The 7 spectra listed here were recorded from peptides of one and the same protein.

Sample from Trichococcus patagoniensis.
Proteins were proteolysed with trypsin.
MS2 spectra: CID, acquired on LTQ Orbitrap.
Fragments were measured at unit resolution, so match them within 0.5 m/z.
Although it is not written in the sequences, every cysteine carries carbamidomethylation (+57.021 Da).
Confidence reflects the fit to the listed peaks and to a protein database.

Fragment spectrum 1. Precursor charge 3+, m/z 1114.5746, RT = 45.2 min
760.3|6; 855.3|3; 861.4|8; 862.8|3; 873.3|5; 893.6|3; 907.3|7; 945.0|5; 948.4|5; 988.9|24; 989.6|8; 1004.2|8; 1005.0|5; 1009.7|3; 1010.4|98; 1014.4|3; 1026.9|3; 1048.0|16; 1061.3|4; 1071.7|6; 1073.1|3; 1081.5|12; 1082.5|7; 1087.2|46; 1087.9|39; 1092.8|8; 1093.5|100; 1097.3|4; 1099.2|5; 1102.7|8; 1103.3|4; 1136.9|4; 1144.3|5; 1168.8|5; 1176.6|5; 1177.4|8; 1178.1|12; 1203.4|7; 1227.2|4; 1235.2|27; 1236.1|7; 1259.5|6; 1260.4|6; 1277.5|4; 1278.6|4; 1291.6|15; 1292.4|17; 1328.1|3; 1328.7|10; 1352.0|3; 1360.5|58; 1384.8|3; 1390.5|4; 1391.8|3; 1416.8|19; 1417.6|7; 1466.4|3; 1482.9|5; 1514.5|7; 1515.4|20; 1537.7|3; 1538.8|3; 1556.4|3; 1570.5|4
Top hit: EALPVLHIDEPTLQM[+15.9949]TFLTNNSPFAGREGK (99%)
Labelled peaks:
861.4,y8
1176.6,y11
1537.7,y14
893.6,y16^2+
1235.2,y22^2+
1291.6,y23^2+
1360.5,y24^2+
1416.8,y25^2+
1466.4,y26^2+
1010.4,y27^3+
1048.0,y28^3+
760.3,b7
1004.2,b27^3+ or y27-18^3+

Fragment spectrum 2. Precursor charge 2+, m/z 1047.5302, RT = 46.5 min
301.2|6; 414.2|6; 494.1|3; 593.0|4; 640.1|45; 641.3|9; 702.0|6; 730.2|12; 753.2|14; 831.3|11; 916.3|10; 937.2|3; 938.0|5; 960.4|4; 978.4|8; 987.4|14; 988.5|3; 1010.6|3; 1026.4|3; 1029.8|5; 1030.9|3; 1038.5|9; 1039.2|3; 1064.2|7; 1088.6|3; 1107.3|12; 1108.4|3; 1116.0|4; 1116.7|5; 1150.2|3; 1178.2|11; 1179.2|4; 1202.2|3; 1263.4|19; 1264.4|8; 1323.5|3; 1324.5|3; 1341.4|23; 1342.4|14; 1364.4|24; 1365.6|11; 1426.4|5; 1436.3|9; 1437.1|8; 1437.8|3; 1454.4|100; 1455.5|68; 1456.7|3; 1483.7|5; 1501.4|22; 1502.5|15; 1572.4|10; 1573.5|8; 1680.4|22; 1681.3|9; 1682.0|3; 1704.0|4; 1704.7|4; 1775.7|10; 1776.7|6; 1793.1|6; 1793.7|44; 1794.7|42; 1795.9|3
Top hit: GYGIMAHTFEAYLPELPGK (99%)
Labelled peaks:
414.2,y4
640.1,y6
753.2,y7
916.3,y8
987.4,y9
1263.4,y11
1364.4,y12
1501.4,y13
1572.4,y14
593.0,b6
730.2,b7
831.3,b8
978.4,b9
1107.3,b10
1178.2,b11
1341.4,b12
1454.4,b13
1680.4,b15
1793.7,b16
1483.7,y13-18
960.4,b9-18
1323.5,b12-18
1436.3,b13-18
1775.7,b16-18
702.0,a7
1150.2,a11
1426.4,a13
1038.5,precursor-18^2+
641.3,y6 M+1
988.5,y9 M+1
1108.4,b10 M+1
1179.2,b11 M+1
1264.4,y11 M+1
1324.5,b12-18 M+1
1342.4,b12 M+1
1365.6,y12 M+1
1437.1,b13-18 M+1
1455.5,b13 M+1
1502.5,y13 M+1
1573.5,y14 M+1
1681.3,b15 M+1
1776.7,b16-18 M+1
1794.7,b16 M+1

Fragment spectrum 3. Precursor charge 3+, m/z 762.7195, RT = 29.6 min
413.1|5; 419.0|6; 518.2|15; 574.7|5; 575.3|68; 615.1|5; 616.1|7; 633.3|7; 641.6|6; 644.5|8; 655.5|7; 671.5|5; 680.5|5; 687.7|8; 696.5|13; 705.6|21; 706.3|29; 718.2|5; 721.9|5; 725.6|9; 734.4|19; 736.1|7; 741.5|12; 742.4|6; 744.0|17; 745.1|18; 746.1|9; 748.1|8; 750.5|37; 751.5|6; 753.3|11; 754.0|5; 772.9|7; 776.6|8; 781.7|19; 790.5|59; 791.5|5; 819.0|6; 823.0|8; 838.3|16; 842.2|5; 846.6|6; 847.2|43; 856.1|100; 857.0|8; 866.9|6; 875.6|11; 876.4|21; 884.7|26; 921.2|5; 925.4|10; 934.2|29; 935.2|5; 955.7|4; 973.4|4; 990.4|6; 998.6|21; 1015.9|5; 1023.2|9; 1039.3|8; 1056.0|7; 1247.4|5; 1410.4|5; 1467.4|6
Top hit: GALVSTETGKTTTYGIMGVEDR (99%)
Labelled peaks:
419.0,y3
518.2,y4
575.3,y5
706.3,y6
876.4,y8
1039.3,y9
736.1,y13^2+
973.4,y18^2+
1023.2,y19^2+
744.0,y21^3+
734.4,b15^2+
790.5,b16^2+
856.1,b17^2+
725.6,b15-18^2+
847.2,b17-18^2+
925.4,b19-18^2+

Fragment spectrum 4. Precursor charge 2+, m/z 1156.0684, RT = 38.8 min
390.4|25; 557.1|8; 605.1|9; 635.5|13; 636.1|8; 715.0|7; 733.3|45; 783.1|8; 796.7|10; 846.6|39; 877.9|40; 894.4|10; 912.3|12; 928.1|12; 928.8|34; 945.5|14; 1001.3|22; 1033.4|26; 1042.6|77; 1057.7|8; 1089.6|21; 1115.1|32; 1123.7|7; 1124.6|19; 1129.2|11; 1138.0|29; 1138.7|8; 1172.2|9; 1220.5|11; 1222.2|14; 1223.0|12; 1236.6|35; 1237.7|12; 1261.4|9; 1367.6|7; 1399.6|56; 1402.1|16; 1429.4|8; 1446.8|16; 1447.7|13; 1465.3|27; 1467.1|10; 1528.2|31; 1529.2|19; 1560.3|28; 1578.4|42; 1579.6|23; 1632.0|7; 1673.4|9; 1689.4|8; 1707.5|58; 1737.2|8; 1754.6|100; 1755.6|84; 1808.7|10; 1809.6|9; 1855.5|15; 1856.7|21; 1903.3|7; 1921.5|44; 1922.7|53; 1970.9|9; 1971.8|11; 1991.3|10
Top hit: VQIDTPEEYM[+15.9949]GSVIETISQR (99%)
Labelled peaks:
733.3,y6
846.6,y7
945.5,y8
1089.6,y10
1236.6,y11
1399.6,y12
1528.2,y13
1754.6,y15
877.9,y15^2+
1855.5,y16
928.8,y16^2+
1970.9,y17
1042.6,y18^2+
557.1,b5
783.1,b7
912.3,b8
1222.2,b10
1465.3,b13
1578.4,b14
1707.5,b15
1808.7,b16
1921.5,b17
715.0,y6-18
1033.4,y18-18^2+
636.1,b6-18
894.4,b8-18
1261.4,b11-18
1689.4,b15-18
1223.0,b10 M+1
1237.7,y11 M+1
1529.2,y13 M+1
1755.6,y15 M+1
1809.6,b16 M+1
1922.7,b17 M+1
1971.8,y17 M+1

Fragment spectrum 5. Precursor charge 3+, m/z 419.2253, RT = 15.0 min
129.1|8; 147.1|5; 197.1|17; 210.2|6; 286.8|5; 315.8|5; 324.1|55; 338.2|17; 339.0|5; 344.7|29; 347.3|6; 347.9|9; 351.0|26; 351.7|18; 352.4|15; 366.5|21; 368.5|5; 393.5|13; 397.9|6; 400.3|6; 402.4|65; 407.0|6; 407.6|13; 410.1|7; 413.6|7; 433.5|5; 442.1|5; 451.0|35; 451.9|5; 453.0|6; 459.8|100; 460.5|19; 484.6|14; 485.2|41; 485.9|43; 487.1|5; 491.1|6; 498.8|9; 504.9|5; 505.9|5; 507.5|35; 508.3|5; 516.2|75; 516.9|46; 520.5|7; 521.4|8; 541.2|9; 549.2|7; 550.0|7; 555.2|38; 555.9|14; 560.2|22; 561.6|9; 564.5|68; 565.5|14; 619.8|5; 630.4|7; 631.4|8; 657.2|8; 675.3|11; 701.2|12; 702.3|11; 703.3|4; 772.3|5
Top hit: [-17.0265]-QILDKNEREK (99%)
Labelled peaks:
147.1,y1
675.3,y5
402.4,y6^2+
459.8,y7^2+
516.2,y8^2+
344.7,y8^3+
555.2,b9^2+
129.1,y1-18
197.1,a2
338.2,b3 or y5^2+

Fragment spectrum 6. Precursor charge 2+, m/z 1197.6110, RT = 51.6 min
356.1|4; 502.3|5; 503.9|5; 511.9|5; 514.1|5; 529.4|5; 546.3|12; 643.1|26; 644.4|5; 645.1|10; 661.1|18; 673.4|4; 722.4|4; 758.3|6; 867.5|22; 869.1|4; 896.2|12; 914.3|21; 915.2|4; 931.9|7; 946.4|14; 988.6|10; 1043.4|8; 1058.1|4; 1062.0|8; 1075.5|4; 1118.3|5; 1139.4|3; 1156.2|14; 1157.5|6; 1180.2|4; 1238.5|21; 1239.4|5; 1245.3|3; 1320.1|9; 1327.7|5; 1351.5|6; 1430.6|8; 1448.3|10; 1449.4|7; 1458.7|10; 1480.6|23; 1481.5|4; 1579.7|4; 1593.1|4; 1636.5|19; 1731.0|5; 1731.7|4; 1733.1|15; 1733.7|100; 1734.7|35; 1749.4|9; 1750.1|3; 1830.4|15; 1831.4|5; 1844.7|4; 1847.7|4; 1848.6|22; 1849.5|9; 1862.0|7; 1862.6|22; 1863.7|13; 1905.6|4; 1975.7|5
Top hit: GTIFIEPGVEIYEGMIVGENAR (99%)
Labelled peaks:
546.3,y5
645.1,y6
946.4,y9
1075.5,y10
1238.5,y11
1351.5,y12
1480.6,y13
1579.7,y14
1733.7,y16
867.5,y16^2+
1862.6,y17
931.9,y17^2+
1975.7,y18
988.6,y18^2+
1062.0,y19^2+
1118.3,y20^2+
661.1,b6
914.3,b9
1043.4,b10
1156.2,b11
1448.3,b13
1848.6,b17
1905.6,b18
1844.7,y17-18
514.1,b5-18
643.1,b6-18
896.2,b9-18
1139.4,b11-17
1430.6,b13-18
1731.7,b16-18
1636.5,y15 or b15
915.2,b9 M+1
1239.4,y11 M+1
1449.4,b13 M+1
1481.5,y13 M+1
1734.7,y16 M+1
1849.5,b17 M+1
1863.7,y17 M+1

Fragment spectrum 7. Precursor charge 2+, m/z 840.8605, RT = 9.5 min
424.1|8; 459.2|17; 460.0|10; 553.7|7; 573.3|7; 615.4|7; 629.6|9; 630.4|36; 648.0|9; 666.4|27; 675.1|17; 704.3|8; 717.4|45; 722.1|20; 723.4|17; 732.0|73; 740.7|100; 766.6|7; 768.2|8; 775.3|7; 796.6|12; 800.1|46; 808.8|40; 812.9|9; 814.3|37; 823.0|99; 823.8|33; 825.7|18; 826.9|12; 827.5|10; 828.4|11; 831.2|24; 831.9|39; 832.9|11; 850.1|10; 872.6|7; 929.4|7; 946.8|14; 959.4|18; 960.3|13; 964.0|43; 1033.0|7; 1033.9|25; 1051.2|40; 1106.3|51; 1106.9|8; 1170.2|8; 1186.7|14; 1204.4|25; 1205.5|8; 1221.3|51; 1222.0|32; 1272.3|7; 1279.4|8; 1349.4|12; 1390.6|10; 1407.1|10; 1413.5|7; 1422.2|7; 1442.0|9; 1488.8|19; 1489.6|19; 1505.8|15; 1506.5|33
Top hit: AEMQDM[+15.9949]QNSGNGQVR (99%)
Labelled peaks:
459.2,y4
573.3,y5
630.4,y6
717.4,y7
831.2,y8
959.4,y9
1106.3,y10
553.7,y10^2+
1221.3,y11
1349.4,y12
675.1,y12^2+
740.7,y13^2+
722.1,b6
850.1,b7
964.0,b8
1051.2,b9
1279.4,b12
1506.5,b14
666.4,y12-18^2+
704.3,b6-18
1204.4,b11-18 or y11-17
831.9,precursor-18^2+
960.3,y9 M+1

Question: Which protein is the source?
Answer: Large ribosomal subunit assembly factor BipA (bipA, A0A2T5IRC9).

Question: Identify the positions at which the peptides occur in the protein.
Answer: EALPVLHIDEPTLQMTFLTNNSPFAGREGK (299-328), VQIDTPEEYMGSVIETISQR (407-426), AEMQDMQNSGNGQVR (428-442), GYGIMAHTFEAYLPELPGK (465-483), GALVSTETGKTTTYGIMGVEDR (490-511), GTIFIEPGVEIYEGMIVGENAR (512-533), QILDKNEREK (594-603).

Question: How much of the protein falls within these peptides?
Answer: 138 of 612 residues, which is 23%.